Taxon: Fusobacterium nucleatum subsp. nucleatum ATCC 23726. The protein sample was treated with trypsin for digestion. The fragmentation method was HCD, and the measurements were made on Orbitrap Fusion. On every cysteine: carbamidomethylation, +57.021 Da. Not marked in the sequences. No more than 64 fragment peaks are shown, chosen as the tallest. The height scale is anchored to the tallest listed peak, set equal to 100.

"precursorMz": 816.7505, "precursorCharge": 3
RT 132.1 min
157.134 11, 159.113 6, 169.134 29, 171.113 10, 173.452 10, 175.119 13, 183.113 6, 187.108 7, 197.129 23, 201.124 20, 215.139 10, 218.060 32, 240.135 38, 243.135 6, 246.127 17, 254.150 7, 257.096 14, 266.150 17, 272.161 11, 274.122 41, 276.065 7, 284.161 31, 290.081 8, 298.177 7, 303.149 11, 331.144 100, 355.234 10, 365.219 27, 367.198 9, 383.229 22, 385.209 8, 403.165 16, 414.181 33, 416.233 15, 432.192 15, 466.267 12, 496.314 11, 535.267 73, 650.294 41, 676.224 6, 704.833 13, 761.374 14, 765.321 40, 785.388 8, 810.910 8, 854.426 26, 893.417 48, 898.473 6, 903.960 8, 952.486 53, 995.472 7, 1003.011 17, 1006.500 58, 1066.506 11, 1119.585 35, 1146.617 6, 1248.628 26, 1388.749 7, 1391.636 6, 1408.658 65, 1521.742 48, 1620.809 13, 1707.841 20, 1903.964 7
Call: ICGLTPVSVICEILKDDGTMAR
P(correct): 0.99
Formula: C103H178N28O34S3
Monoisotopic mass: 2447.2222 Da
Precursor mass error: +3.0 ppm
Share of listed intensity explained: 80%
Bonds covered: 17 of 21
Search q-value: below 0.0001
Protein match: Riboflavin biosynthesis protein RibBA (ribA, D5RAX5)
Taxon: Fusobacterium nucleatum
Order not shown by the fragments: I1-C2, G18-A21
Peak identities:
ion	m/z
y1	175.119
y5	535.267
y6	650.294
y7	765.321
y8	893.417
y9	1006.500
y10	1119.585
y11	1248.628
y12	1408.658
y12(2+)	704.833
y13	1521.742
y13(2+)	761.374
y14	1620.809
y14(2+)	810.910
y15	1707.841
y15(2+)	854.426
y16(2+)	903.960
y17	1903.964
y17(2+)	952.486
y18(2+)	1003.011
b2	274.122
b3	331.144
y12-NH3	1391.636
a2	246.127
a3	303.149
int VS-CO	159.113
int PV-CO	169.134
int GL	171.113
int VS	187.108
int PV	197.129
int LT	215.139
int CG	218.060
int EI	243.135
int GLT-H2O	254.150
int PVS-H2O	266.150
int GLT	272.161
int PVS	284.161
int CE	290.081
int TPV	298.177
int PVSV	383.229
int TPVS	385.209
int ICE	403.165
int CGLT	432.192
int PVSVI	496.314